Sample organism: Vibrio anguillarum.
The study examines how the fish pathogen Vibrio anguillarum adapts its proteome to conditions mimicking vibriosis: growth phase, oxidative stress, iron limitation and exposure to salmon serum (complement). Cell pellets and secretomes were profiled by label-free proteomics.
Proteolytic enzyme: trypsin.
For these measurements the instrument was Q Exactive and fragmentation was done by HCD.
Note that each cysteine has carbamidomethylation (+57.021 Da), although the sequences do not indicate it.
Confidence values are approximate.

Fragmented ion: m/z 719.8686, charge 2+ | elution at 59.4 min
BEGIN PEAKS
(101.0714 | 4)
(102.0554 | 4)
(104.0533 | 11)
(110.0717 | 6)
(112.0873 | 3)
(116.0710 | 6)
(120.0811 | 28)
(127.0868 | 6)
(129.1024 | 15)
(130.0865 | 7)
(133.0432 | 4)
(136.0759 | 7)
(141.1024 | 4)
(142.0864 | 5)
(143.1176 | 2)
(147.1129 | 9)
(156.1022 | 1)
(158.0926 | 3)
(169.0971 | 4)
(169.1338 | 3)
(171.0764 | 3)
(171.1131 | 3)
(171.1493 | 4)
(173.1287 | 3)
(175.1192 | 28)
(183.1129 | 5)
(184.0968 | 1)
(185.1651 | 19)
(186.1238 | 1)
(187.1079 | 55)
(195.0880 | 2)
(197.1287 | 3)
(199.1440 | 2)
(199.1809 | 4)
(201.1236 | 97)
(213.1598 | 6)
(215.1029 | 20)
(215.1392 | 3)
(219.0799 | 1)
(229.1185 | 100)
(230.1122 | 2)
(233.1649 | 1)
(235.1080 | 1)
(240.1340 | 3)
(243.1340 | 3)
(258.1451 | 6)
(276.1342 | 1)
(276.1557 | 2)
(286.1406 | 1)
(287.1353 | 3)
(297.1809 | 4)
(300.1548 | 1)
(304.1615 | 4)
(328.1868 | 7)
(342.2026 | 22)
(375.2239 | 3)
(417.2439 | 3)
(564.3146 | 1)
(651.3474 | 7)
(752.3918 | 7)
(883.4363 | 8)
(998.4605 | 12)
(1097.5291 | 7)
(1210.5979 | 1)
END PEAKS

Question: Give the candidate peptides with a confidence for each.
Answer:
1) DLIVDMTSFIER 0.99

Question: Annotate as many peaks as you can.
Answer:
mz,ion
102.0554,immonium E
104.0533,immonium M
112.0873,immonium R-NH3
120.0811,immonium F
158.0926,y1-NH3
175.1192,y1
185.1651,internal IV-CO
187.1079,internal VD-CO
201.1236,a2
213.1598,internal IV
215.1029,internal VD
215.1392,internal IE-CO
229.1185,b2
235.1080,internal SF
243.1340,internal IE
287.1353,y2-NH3
304.1615,y2
328.1868,internal IVD
342.2026,b3
417.2439,y3
564.3146,y4
651.3474,y5
752.3918,y6
883.4363,y7
998.4605,y8
1097.5291,y9

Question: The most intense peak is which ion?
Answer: The peak at m/z 229.1185 is assigned to b2, which represents the first 2 residues (DL), charge 1+.

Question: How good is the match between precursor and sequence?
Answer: The theoretical value, m/z 719.8660, yields a relative error of +3.7 ppm.

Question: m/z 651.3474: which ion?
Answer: The peak at m/z 651.3474 comes from y5, that is, the last 5 residues (SFIER), charge 1+.